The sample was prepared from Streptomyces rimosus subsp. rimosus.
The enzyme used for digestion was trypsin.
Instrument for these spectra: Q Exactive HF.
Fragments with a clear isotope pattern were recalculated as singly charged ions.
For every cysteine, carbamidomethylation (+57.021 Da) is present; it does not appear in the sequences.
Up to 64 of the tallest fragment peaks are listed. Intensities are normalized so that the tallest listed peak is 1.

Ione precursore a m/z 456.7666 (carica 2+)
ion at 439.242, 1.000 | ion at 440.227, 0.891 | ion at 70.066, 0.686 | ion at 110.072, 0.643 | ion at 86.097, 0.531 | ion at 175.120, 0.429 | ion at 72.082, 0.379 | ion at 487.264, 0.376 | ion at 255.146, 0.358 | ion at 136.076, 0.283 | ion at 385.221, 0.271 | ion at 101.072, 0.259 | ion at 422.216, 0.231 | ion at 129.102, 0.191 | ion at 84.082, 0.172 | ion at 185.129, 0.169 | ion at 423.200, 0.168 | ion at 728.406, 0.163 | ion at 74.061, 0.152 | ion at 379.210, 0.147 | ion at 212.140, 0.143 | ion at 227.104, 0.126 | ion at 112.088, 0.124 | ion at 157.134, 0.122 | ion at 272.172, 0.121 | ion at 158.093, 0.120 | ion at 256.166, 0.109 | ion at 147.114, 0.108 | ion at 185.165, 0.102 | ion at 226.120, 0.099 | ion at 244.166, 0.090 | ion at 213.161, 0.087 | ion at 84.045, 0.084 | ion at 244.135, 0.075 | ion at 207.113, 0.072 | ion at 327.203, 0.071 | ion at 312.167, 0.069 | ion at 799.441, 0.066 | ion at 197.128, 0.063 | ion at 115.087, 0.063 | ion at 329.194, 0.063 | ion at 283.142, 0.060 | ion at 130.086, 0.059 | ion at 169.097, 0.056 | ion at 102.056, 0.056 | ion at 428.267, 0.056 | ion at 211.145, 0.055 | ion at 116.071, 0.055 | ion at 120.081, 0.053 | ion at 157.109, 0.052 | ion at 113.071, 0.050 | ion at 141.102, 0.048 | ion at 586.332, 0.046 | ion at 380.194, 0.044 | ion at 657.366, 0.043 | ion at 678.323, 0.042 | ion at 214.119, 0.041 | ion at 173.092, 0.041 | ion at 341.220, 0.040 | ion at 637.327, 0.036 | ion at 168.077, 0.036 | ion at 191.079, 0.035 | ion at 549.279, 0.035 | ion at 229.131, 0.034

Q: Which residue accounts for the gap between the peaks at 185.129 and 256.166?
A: The separation is 71.037, consistent with alanine (A) at residue mass 71.037.

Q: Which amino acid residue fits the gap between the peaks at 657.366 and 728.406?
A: Delta = 71.040; match: alanine (A) (residue mass 71.037).

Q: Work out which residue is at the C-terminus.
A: Arginine, R.

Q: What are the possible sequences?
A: LAAAVPAGSR (0.99)

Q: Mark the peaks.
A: P immonium = 70.066; L/I immonium = 86.097; y1 = 175.120; V immonium = 72.082; y5 = 487.264; b2 = 185.129; y8 = 728.406; R-NH3 immonium = 112.088; a2 = 157.134; y1-NH3 = 158.093; b3 = 256.166; internal PAG = 226.120; y5^2 = 244.135; b4 = 327.203; y9 = 799.441; y1-H2O = 157.109; y6 = 586.332; y7 = 657.366; internal AAA = 214.119

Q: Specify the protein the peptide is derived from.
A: Diaminopimelate decarboxylase (lysA2, A0ABY3Z1W7), residues 170 to 179.

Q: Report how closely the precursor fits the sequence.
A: The mass error is -0.2 ppm, as the calculated m/z is 456.7667.

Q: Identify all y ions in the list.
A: y1, y5, y6, y7, y8 and y9.

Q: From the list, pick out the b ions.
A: b2, b3 and b4.